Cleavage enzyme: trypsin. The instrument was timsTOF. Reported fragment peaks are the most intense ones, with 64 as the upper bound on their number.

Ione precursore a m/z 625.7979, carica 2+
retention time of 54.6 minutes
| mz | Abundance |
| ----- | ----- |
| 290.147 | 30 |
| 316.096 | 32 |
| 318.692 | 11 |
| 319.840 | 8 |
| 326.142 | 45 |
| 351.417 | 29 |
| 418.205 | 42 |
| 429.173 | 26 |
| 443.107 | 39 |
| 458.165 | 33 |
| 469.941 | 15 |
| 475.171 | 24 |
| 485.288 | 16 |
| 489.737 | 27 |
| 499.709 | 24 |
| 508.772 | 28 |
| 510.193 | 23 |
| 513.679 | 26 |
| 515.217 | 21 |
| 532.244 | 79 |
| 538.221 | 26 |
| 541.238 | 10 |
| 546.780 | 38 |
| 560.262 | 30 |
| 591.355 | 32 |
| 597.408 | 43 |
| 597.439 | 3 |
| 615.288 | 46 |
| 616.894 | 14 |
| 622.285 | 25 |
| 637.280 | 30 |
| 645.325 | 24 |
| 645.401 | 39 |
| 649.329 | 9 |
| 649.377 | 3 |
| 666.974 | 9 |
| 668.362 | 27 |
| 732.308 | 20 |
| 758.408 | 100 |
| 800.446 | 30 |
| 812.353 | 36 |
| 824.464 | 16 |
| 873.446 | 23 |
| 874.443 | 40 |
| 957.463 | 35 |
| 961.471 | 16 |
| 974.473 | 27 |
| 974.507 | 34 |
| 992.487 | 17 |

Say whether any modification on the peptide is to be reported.
Modifications to report: none.

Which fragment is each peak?
y2 = 290.147, y3 = 418.205, y4 = 532.244, y5 = 645.325, y6 = 758.408, y7 = 873.446, y8 = 974.507, b8 = 961.471, y4-NH3 = 515.217, y8-NH3 = 957.463

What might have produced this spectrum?
- EFTDLLNQDR: 0.99

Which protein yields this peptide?
Transcription factor AP-2 gamma (TFAP2C, A0AAA9T8N1), residues 403 to 412.

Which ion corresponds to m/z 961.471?
The signal at m/z 961.471 corresponds to b8, namely the first 8 residues (EFTDLLNQ), charge 1+.

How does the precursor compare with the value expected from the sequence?
By calculation the m/z is 625.8042, which means an error of -10.1 ppm.

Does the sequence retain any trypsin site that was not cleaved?
No missed sites.